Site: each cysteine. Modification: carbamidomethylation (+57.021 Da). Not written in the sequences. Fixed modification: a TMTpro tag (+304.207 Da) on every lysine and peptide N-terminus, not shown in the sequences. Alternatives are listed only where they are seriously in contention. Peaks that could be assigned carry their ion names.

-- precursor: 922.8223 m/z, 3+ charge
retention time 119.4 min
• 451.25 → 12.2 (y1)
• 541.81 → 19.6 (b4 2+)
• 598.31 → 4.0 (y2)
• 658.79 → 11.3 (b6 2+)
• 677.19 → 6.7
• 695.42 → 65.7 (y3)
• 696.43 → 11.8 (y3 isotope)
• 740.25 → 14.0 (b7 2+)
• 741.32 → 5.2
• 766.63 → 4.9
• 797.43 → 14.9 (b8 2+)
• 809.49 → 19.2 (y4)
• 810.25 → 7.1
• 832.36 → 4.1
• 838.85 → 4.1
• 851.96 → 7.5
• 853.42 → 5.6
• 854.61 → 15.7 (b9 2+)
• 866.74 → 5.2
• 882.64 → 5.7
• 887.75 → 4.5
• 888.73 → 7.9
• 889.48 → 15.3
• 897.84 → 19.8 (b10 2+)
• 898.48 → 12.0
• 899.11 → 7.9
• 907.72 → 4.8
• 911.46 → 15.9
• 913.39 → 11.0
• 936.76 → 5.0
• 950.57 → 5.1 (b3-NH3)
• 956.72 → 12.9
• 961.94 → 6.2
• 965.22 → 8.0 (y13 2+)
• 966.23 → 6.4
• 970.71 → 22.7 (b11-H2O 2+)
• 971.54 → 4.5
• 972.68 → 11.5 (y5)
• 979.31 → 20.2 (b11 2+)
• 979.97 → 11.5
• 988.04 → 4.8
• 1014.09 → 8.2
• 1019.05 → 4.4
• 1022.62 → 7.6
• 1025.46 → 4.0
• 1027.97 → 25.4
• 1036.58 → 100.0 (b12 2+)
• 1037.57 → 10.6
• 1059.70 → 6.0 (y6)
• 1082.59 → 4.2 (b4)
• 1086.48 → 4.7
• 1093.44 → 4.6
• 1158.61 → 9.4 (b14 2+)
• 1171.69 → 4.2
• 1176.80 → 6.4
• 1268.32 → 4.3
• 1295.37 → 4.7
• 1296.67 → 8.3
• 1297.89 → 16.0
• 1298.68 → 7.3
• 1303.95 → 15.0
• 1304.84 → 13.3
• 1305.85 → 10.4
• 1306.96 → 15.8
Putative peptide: KTEDSFYNNSYNPFK
How sure: confident
Share of listed intensity explained: 52%; Source protein: EH domain-binding protein 1 (EHBP1, Q8NDI1); Location: 298-312; Measured neutral mass: 2765.445 Da

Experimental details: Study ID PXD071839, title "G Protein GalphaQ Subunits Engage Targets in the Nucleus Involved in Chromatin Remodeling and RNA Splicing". The sample was sourced from Homo sapiens. Biotin labeling (500 µM, 1 h), streptavidin pulldown, on-bead trypsin digestion, TMT10plex labeling, high-pH reversed-phase fractionation into 8 fractions; nano-LC C18 on Orbitrap Fusion with multinotch SPS-MS3; Proteome Discoverer 2.4. Experimental condition: strain: HEK293A; material: cells; extract: streptavidin pulldown of biotinylated proteins; multiplexed conditions: Galphaq(Q209L)-TurboID, Galphaq(wild type)-TurboID, TurboID-CaaX control. Digestion of the proteins employed trypsin. For these measurements the instrument was Orbitrap Fusion and fragmentation was done by CID. MS2 resolution: low (0.5 m/z tolerance).